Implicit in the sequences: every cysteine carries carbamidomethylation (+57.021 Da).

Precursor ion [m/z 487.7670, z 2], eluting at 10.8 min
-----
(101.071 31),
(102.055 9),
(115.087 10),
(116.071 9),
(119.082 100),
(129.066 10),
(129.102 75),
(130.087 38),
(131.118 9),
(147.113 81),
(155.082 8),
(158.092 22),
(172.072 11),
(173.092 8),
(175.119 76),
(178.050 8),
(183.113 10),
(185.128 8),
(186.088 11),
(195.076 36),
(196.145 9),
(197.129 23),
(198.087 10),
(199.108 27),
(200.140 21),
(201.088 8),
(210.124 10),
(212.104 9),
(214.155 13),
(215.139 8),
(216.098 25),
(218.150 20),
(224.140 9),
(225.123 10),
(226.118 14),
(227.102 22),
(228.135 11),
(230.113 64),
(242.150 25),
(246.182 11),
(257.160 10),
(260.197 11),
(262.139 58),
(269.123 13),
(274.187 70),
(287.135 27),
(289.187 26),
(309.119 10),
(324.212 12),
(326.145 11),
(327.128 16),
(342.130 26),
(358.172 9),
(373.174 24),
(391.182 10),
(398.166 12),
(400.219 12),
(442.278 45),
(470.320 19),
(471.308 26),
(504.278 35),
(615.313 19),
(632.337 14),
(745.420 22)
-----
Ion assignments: 147.113 y1 +K, 218.150 y2 +A, 289.187 y3 +A, 504.278 y5 +SQ, 632.337 y6 +Q, 745.420 y7 +L, 230.113 b2 +TQ, 129.102 y1-18, 130.087 y1-17, 200.140 y2-18, 400.219 y4-17, 615.313 y6-17, 212.104 b2-18, 269.123 internal SQA-18, 287.135 internal SQA, 358.172 internal SQAA, 101.071 immonium Q
Likeliest peptide: TQLQSQAAK (confidence 99%)
Modified residues: none; Molecular formula: C40H71N13O15; Calculated monoisotopic mass: 973.5193 Da; Cleavages seen: 6 of 8; Protein: RE38146p (Dmel\CG8323, Q7JZE8); Residues: 131-139; Taxon: Drosophila melanogaster; Stretches of unproven order: T1-Q2, S5-Q6

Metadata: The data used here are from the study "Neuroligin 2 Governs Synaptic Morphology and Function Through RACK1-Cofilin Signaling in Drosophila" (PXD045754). The specimen is from Drosophila melanogaster. Proteins were cut into peptides with trypsin. Fragmentation: HCD; instrument: Q Exactive.